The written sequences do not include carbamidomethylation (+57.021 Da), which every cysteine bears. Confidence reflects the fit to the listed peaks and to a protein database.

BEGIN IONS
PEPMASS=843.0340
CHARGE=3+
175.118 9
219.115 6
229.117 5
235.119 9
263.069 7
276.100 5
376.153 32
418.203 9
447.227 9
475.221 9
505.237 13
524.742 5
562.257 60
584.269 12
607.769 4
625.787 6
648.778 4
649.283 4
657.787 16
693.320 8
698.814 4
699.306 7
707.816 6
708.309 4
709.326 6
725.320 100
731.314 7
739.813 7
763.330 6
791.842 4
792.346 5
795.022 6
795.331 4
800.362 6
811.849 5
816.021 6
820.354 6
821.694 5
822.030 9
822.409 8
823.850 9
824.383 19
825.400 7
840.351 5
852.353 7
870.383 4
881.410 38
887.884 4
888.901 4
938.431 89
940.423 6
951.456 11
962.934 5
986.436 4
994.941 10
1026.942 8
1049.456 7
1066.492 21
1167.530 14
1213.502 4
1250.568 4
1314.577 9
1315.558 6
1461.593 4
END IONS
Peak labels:
y1	175.118
b2	229.117
PH internal	235.119
DM(ox) internal	263.069
M(ox)Q internal	276.100
b3	376.153
y4	418.203
a4	447.227
b4	475.221
y5	505.237
y11-H2O++	524.742
y6	562.257
b10++	584.269
b11-H2O++	648.778
b11-H2O++ M+1	649.283
b11++	657.787
PHLETD internal	693.320
b6	709.326
y7	725.320
b12++	731.314
b13++	795.331
prec-CH4SO+++	821.694
prec-CH4SO+++ M+1	822.030
b7	822.409
b14++	823.850
y8	824.383
y8 M+1	825.400
b15++	852.353
y9	881.410
y10	938.431
b8	951.456
y19-CH4SO++	994.941
y19++	1026.942
y11-NH3	1049.456
y11	1066.492
b10	1167.530
b11-CH4SO	1250.568
b11	1314.577
b12	1461.593
Putative peptide: LDM(ox)VPHLETDM(ox)M(ox)QGGVYGSGGER (very strong)
Chemical formula: C103H163N29O39S3; Theoretical neutral mass: 2526.0825 Da; Error: -0.9 ppm; Explained intensity: 83%; Source protein: A-kinase anchor protein 8-like (AKAP8L, Q9ULX6); Residues: 99-121; Taxon: Homo sapiens; Neutral mass: 2526.080 Da; Stretches of unproven order: L1-D2, P5-H6, T9-D10, G20-E22

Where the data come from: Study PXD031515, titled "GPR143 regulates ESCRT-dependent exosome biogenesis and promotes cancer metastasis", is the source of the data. The sample is from Homo sapiens. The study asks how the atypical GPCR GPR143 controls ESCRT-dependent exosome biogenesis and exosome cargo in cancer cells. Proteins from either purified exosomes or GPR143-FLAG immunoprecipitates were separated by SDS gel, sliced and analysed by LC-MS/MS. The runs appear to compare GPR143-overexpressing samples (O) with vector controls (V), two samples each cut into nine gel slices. The instrument was Q Exactive.